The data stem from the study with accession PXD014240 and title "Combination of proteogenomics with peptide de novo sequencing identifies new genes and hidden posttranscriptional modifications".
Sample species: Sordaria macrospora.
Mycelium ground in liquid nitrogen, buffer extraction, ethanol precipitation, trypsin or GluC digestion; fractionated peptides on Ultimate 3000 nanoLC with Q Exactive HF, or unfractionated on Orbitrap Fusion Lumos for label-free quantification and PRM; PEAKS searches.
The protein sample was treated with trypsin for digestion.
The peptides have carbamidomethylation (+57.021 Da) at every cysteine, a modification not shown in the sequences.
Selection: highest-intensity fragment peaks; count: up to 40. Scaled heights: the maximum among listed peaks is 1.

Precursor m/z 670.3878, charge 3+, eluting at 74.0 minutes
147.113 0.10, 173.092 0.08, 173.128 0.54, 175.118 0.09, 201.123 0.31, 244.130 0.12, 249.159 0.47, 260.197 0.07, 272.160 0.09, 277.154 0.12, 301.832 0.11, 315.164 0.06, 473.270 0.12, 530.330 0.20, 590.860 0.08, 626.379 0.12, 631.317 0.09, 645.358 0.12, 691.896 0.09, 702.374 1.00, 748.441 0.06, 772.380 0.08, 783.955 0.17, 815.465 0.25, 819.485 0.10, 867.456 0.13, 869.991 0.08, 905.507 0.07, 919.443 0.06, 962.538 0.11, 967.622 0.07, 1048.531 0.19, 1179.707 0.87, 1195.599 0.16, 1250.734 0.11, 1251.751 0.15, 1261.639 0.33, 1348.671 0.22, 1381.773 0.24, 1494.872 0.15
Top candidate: SLATAALMAPDLVREPIIK
Estimated probability: 0.99
PTMs: none
Calculated mass: 2008.1391 Da
Precursor mass error: +1.2 ppm
Explained intensity: 33%
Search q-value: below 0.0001
Protein match: Mannan endo-1,6-alpha-mannosidase (SMACR_03657, A0A8S8ZW98)
Position in protein: 335-353
Organism: Sordaria macrospora
Order taken from the database: S1-L2, T4-A6, L7-M8, P10-D11, L12-I17
Assignments:
- 1179.707: y10
- 173.128: a2
- 201.123: b2
- 1494.872: y13
- 244.130: internal ATA
- 1250.734: y11
- 147.113: y1
- 272.160: b3
- 967.622: y8
- 260.197: y2
- 315.164: internal ATAA
Another precursor seems to contribute: YLSGLKSPSDFLGDELLR, 3+, precursor 670.69. Ions: y1 175.118, b2 277.154, y4 530.330, y5 645.358, y6 702.374, y7 815.465, b10 1048.531, b11 1195.599, y11 1261.639, y12 1348.671